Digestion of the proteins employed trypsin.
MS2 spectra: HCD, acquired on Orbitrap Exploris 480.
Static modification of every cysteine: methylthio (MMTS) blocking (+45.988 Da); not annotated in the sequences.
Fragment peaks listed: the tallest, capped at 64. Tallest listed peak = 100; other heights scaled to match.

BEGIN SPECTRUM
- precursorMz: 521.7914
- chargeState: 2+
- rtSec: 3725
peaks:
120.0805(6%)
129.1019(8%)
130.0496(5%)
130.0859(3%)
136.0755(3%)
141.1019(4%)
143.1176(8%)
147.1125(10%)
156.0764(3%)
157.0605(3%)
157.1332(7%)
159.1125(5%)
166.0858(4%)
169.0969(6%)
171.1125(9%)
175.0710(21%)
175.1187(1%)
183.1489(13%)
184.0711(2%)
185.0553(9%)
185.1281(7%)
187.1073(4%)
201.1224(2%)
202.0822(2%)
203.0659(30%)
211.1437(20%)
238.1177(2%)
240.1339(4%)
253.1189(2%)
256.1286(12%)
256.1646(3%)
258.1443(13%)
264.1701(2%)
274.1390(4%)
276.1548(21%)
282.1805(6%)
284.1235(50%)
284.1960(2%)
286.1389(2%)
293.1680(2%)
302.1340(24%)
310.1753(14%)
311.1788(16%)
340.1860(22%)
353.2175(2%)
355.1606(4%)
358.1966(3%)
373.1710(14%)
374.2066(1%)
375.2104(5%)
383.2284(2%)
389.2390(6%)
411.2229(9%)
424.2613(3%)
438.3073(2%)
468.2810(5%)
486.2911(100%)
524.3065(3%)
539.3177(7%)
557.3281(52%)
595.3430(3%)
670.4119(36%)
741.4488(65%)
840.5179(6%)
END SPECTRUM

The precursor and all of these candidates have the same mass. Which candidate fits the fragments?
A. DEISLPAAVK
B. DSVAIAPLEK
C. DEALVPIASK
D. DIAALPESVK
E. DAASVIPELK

B, which is DSVAIAPLEK.

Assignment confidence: 99%
Identified fragments:
129.10	y1-18
130.09	y1-17
141.10	int. AP-28
143.12	int. VA-28
147.11	y1
157.13	int. AI-28
159.11	int. SV-28
169.10	int. AP
171.11	int. VA
175.07	a2
183.15	int. PL-28
185.06	b2-18
185.13	int. AI
187.11	int. SV
203.07	b2
211.14	int. PL
256.16	int. AIA
258.14	y2-18
274.14	a3
276.15	y2
282.18	int. IAP
284.12	b3-18
284.20	int. VAI
302.13	b3
340.19	int. PLE
353.22	int. AIAP
355.16	b4-18
373.17	b4
389.24	y3
411.22	int. APLE
468.28	y4-18
486.29	y4
539.32	y5-18
557.33	y5
670.41	y6
741.45	y7
840.52	y8